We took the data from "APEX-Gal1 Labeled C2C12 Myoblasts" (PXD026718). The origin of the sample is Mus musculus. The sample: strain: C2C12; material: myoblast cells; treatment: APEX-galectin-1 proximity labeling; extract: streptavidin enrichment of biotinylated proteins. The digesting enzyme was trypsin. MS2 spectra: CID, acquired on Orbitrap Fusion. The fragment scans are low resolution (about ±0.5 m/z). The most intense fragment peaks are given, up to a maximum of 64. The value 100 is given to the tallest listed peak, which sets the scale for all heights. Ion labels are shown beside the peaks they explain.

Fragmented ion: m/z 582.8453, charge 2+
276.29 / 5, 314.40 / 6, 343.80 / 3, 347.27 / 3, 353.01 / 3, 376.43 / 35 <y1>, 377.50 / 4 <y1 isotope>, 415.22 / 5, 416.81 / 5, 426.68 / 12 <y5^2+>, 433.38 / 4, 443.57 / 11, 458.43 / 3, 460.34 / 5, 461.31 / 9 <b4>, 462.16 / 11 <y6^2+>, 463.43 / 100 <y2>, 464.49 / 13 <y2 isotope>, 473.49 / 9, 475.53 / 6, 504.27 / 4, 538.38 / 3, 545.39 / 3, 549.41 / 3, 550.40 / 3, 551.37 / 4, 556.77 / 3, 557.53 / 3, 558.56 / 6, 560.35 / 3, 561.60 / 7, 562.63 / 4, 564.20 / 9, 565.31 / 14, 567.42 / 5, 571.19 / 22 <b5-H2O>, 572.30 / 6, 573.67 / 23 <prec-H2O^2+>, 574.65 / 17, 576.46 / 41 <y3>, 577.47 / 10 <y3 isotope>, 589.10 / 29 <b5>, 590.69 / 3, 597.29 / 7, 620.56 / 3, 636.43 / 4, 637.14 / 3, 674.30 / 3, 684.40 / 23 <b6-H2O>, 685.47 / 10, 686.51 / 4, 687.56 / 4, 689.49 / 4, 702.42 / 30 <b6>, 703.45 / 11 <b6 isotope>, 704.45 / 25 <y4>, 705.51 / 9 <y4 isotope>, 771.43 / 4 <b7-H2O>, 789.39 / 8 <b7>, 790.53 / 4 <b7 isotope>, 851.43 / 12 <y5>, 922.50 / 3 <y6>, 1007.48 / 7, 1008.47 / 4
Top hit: ELAFQISK(+229.16)
Estimated probability: 98%
Modifications: a TMT 6/10/11-plex tag on K8
Precursor error: +0.6 ppm
Explained intensity: 66%
Neutral mass: 1163.676 Da